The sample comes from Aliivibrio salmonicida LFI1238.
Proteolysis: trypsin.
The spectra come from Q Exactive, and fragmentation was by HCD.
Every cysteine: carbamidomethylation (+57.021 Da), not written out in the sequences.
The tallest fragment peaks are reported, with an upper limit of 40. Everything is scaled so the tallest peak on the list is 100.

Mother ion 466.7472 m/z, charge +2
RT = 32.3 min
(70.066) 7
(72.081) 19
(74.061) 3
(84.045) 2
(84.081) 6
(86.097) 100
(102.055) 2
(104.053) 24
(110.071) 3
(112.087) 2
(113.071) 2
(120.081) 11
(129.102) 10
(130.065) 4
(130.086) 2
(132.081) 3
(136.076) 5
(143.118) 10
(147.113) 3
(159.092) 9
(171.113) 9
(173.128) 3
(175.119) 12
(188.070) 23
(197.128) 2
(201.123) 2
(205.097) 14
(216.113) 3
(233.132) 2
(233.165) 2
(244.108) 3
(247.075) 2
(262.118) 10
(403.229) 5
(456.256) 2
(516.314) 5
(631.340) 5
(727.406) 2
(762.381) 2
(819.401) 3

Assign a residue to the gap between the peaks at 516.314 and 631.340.
It works out to 115.026, which fits aspartate (D) (residue mass 115.027).

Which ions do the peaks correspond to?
{"y1 +R": 175.119, "y3 +ID": 403.229, "y4 +I": 516.314, "y5 +D": 631.340, "y6 +M": 762.381, "y7 +G": 819.401, "b2 +LG": 171.113, "a2": 143.118, "internal MD": 247.075, "imm(L/I)": 86.097, "imm(M)": 104.053, "imm(R-NH3)": 112.087}

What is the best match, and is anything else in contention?
LGMDIIDR, probability 0.99

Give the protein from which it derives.
Glutamate synthase, small subunit (VSAL_I2563, B6EKZ5), residues 192 to 199.

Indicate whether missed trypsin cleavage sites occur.
Count: 0.

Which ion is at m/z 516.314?
The annotation at m/z 516.314 is y4, which stands for the last 4 residues (IIDR), charge 1+.

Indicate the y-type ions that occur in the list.
y1, y3, y4, y5, y6 and y7.